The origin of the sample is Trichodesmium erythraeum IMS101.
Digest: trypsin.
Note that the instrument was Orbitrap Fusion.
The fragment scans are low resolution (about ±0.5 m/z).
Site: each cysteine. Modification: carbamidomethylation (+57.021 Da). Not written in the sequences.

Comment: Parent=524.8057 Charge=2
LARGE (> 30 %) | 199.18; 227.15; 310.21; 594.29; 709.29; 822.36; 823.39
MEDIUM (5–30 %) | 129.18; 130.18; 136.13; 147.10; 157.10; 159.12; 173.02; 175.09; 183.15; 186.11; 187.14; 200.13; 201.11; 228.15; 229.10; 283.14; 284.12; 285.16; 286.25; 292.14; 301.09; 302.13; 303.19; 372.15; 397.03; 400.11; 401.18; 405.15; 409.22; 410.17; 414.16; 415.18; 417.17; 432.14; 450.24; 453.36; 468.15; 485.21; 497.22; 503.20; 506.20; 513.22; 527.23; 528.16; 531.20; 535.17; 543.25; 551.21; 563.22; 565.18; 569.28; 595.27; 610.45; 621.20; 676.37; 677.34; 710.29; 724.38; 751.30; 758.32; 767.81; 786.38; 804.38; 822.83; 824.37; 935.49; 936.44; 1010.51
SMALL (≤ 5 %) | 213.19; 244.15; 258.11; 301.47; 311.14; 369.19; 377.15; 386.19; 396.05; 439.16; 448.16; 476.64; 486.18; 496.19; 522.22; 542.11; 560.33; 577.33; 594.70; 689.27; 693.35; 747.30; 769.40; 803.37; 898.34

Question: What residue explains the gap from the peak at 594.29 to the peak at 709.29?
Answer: It works out to 115.00, which fits aspartate (D) (residue mass 115.03).

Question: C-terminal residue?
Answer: Lysine, written K.

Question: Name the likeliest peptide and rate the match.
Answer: LLIDGQVYK
Probability correct: 99%
Other candidates: none

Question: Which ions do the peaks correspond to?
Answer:
| m/z | ion |
|---|---|
| 136.13 | Y immonium |
| 147.10 | y1 |
| 199.18 | a2 |
| 227.15 | b2 |
| 292.14 | y2-H2O |
| 310.21 | y2 |
| 409.22 | y3 |
| 410.17 | y3+i |
| 594.29 | y5 |
| 709.29 | y6 |
| 710.29 | y6+i |
| 804.38 | y7-H2O |
| 822.36 | y7 |
| 935.49 | y8 |

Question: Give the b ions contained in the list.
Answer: b2.

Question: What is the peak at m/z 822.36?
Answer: The ion y7 accounts for m/z 822.36: the last 7 residues (IDGQVYK), charge 1+.

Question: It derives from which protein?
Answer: Transposase (Tery_3743, Q10Y78), residues 307 to 315.

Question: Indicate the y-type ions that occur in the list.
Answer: y1, y2, y3, y5, y6, y7 and y8.